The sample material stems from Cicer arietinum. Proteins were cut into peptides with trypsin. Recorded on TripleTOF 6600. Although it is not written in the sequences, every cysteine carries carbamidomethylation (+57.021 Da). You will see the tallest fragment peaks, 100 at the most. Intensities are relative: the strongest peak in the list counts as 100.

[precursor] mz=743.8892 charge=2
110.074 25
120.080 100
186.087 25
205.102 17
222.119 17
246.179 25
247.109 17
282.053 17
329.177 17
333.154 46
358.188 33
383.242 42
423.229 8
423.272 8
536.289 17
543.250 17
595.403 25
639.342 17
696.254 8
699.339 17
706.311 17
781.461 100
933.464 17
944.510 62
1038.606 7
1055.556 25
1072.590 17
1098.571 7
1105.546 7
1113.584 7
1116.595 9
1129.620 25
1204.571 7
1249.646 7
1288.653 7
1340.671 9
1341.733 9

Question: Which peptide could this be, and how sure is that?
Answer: [Gln->pyro-Glu]-QVFGQYGELVHVK
Confidence: almost certain, 99%
Other candidates: nothing close

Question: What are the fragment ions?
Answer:
y2: 246.179
y3: 383.242
y5: 595.403
y7: 781.461
y8: 944.510
y9: 1072.590
y10: 1129.620
b5: 543.250
b6: 706.311
b12: 1340.671
y9-17: 1055.556
int(GQ): 186.087
imm H: 110.074
imm F: 120.080

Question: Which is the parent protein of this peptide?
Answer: Polyadenylate-binding protein RBP45 isoform X1 (LOC101502174, A0A1S2YP22), residues 283 to 295.

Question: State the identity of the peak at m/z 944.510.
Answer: Identity of m/z 944.510: y8 - the last 8 residues (YGELVHVK), charge 1+.

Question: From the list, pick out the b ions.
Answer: b5, b6 and b12.